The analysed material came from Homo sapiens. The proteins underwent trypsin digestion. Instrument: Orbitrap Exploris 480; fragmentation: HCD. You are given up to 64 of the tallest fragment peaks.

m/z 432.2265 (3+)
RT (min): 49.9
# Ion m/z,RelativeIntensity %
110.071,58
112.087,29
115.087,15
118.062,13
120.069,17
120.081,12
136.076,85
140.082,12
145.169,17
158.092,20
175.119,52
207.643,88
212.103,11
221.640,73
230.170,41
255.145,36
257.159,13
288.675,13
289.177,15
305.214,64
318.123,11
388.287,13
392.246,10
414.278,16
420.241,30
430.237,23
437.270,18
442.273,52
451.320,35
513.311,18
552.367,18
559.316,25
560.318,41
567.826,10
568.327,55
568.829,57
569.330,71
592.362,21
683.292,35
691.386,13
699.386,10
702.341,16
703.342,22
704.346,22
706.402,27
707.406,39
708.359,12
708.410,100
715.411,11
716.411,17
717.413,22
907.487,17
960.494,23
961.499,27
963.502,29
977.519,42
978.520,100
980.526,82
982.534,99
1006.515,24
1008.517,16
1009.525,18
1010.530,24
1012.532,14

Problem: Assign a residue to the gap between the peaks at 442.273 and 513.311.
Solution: Gap 71.038: alanine (A), residue mass 71.037.

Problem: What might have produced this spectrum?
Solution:
- (+304.21)-HAVSNFC(+57.02)R: good

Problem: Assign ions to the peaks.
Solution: 110.071 -> immonium H | 112.087 -> immonium R-NH3 | 120.081 -> immonium F | 158.092 -> y1-NH3+ | 175.119 -> y1+ | 221.640 -> b1++ | 257.159 -> b2++ | 305.214 -> whole tag | 318.123 -> y2-NH3+ | 414.278 -> a1+ | 442.273 -> b1+ | 513.311 -> b2+ | 683.292 -> y5+